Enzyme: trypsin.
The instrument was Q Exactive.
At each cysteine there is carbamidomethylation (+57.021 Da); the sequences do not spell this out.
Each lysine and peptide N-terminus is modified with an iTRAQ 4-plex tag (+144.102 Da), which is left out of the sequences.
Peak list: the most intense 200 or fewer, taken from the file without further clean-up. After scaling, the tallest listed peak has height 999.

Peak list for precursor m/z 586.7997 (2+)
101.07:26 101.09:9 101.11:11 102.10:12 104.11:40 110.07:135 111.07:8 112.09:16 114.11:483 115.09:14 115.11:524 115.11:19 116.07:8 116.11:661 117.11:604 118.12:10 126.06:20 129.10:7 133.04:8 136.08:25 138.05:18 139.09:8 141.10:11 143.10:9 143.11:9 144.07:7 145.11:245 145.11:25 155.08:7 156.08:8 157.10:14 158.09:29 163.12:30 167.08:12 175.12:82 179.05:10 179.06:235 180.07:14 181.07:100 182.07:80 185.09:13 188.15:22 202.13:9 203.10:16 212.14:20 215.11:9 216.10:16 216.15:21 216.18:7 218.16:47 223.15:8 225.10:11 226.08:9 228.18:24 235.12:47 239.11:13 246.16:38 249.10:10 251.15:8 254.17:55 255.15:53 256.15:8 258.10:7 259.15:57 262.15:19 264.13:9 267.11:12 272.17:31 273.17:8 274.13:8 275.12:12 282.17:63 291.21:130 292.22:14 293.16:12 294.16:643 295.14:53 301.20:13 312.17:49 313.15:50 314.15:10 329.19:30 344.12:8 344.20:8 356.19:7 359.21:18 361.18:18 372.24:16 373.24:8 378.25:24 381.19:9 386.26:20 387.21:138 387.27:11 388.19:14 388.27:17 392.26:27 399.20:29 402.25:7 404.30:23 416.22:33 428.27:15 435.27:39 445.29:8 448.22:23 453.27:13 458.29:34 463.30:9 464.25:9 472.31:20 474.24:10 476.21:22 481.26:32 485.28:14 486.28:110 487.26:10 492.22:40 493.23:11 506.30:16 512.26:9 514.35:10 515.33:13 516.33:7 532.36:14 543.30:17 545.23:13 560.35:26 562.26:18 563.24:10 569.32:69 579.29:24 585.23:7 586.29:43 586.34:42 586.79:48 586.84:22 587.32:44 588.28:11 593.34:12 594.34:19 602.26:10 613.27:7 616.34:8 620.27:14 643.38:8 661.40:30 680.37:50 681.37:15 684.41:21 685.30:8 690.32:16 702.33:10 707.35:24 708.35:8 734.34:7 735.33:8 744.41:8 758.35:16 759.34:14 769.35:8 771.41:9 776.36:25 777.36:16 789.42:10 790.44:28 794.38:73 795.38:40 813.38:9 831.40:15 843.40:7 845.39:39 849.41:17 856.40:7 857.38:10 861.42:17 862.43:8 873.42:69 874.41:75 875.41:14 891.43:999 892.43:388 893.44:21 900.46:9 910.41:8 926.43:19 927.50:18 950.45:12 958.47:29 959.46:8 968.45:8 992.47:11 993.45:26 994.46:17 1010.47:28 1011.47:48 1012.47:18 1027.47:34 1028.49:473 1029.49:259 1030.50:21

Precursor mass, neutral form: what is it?
Taking the proton mass 1.00728 off the m/z and then multiplying by 2 gives 1171.585 Da.

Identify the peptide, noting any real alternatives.
HPSQYSGPR
Estimated confidence: high

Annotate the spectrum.
891.43 is y8, 116.11 is tag reporter, 117.11 is tag reporter, 115.11 is tag reporter, 114.11 is tag reporter, 892.43 is y8 isotope, 145.11 is intact tag, 110.07 is immonium H, 175.12 is y1, 874.41 is y8-17, 794.38 is y7, 873.42 is y8-18, 282.17 is b1, 254.17 is a1, 295.14 is internal-PSQ-18, 255.15 is y2-17, 313.15 is internal-PSQ, 312.17 is y3-17, 795.38 is y7 isotope, 416.22 is y4, 272.17 is y2, 329.19 is y3, 158.09 is y1-17, 399.20 is y4-17, 101.07 is immonium Q, 776.36 is y7-18, 136.08 is immonium Y, 579.29 is y5, 707.35 is y6, 476.21 is internal-PSQY, 893.44 is y8 2nd isotope, 115.11 is tag reporter, 562.26 is y5-17, 112.09 is immonium R-17, 690.32 is y6-17, 777.36 is y7-18 isotope, 620.27 is internal-PSQYSG, 563.24 is internal-PSQYS, 118.12 is tag reporter isotope, 314.15 is internal-PSQ isotope, 256.15 is y2-17 isotope, 111.07 is immonium H isotope, 708.35 is y6 isotope

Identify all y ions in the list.
y1, y2, y3, y4, y5, y6, y7 and y8.

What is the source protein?
Acrosin (Acr, P23578), residues 405 to 413.

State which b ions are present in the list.
b1.

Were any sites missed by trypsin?
None.